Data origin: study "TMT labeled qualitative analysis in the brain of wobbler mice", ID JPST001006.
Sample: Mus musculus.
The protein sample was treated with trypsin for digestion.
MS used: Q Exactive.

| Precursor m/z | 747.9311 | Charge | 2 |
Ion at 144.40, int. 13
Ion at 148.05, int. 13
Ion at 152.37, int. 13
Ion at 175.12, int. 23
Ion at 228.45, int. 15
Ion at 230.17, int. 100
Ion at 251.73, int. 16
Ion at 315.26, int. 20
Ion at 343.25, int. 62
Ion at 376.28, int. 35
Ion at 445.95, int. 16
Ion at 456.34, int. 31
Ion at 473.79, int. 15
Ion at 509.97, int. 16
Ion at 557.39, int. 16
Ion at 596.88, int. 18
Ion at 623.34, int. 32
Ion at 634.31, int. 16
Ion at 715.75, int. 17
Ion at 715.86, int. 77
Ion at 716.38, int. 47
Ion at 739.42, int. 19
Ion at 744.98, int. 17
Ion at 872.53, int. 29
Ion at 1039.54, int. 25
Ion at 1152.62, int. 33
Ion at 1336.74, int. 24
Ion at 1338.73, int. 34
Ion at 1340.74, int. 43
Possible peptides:
#1 [+229.1629]-LLTSLDC[+57.0215]SK[+229.1629] | firm
Mods: a TMT 6/10/11-plex tag on the N-terminus, carbamidomethylation on C7 and a TMT 6/10/11-plex tag on K9 | Calculated mass: 1493.8529 Da | Bond coverage: 5 of 8 | Residues whose order the peaks leave open: S4-D6, C7-S8
Identified fragments: 230.17 -> tag ion | 315.26 -> a1 | 343.25 -> b1 | 376.28 -> y1 | 456.34 -> b2 | 557.39 -> b3 | 623.34 -> y3 | 739.42 -> p-NH3++ | 872.53 -> b6 | 1039.54 -> y7 | 1152.62 -> y8